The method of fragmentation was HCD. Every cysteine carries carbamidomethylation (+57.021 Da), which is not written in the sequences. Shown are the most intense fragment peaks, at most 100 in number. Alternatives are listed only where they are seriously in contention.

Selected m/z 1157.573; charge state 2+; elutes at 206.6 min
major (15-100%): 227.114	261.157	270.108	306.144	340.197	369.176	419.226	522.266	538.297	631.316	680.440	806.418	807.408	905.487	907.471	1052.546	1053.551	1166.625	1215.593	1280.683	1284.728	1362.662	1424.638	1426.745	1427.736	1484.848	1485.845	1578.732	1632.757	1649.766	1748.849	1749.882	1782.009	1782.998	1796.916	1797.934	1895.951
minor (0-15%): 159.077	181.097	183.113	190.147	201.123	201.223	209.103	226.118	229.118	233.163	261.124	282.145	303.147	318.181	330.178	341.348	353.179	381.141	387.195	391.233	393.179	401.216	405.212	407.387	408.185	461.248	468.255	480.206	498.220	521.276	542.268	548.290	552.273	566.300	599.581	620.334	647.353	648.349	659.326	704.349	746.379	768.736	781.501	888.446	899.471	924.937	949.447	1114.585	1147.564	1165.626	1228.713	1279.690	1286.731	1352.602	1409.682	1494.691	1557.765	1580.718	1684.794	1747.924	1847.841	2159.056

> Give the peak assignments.
306.14 is b3; 1649.77 is y14; 227.11 is y2; 1362.66 is y11; 1578.73 is y13; 1748.85 is y15; 907.47 is y7; 419.23 is b4; 1215.59 is y10; 631.32 is y5; 340.20 is y3; 1632.76 is y14-NH3; 566.30 is b5; 2159.06 is b19; 318.18 is int GFL; 548.29 is b5-H2O; 468.26 is y4; 704.35 is b13^2+; 647.35 is b6-H2O; 391.23 is a4; 401.22 is b4-H2O; 209.10 is y2-H2O; 159.08 is b2; 405.21 is int LYQ

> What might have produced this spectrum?
TGFLFVASEFGNHYLYQIAH (very high, 99%)

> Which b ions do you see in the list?
b2, b3, b4, b5, b13 and b19.

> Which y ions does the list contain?
y2, y3, y4, y5, y7, y10, y11, y13, y14 and y15.